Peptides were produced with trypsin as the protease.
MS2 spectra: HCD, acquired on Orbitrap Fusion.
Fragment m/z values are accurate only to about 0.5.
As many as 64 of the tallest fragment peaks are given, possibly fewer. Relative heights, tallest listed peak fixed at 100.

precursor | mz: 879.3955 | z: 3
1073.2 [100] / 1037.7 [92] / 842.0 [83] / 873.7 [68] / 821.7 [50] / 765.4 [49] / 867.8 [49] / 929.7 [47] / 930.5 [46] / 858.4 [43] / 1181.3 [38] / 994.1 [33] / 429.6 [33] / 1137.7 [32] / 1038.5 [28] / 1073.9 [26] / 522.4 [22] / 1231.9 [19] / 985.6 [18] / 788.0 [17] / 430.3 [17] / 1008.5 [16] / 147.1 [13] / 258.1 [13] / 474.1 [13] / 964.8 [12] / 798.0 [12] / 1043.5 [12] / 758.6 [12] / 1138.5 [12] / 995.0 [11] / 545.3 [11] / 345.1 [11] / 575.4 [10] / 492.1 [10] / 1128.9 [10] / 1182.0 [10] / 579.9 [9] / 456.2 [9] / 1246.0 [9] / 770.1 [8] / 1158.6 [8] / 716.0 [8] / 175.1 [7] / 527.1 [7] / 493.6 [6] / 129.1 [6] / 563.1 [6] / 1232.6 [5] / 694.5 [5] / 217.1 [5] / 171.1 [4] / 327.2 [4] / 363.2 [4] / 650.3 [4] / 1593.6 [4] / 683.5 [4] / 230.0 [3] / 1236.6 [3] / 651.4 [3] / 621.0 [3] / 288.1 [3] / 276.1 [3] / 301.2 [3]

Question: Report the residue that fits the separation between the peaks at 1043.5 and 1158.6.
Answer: The peaks are 115.1 apart, matching aspartate (D) with residue mass 115.0.

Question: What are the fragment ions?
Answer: 129.1 (y1-H2O+), 147.1 (y1+), 175.1 (b2+), 258.1 (b3-H2O+), 276.1 (b3+), 288.1 (y5++), 345.1 (b4-H2O+), 363.2 (b4+), 429.6 (y8++), 474.1 (b5-H2O+), 492.1 (b5+), 522.4 (y11++), 545.3 (b6-H2O+), 563.1 (b6+), 575.4 (y5+), 579.9 (y12++), 650.3 (b7+), 694.5 (y15++), 716.0 (y22+++), 758.6 (y23+++), 788.0 (y24+++), 821.7 (y25+++), 858.4 (y8+), 873.7 (p-H2O+++), 964.8 (b21-H2O++), 994.1 (y20++), 1037.7 (y21++), 1043.5 (y11+), 1073.2 (y22++), 1128.9 (y23-H2O++ or y23-NH3++), 1137.7 (y23++), 1158.6 (y12+), 1181.3 (y24++), 1231.9 (y25++), 1232.6 (b12-NH3+), 1236.6 (b26-H2O++), 1246.0 (b26++), 1593.6 (b16+)

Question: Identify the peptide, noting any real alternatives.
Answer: SSTSEASQGEERGGDDGGAPADKNSVK (99%)

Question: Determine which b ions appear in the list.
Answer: b2, b3, b4, b5, b6, b7, b16 and b26.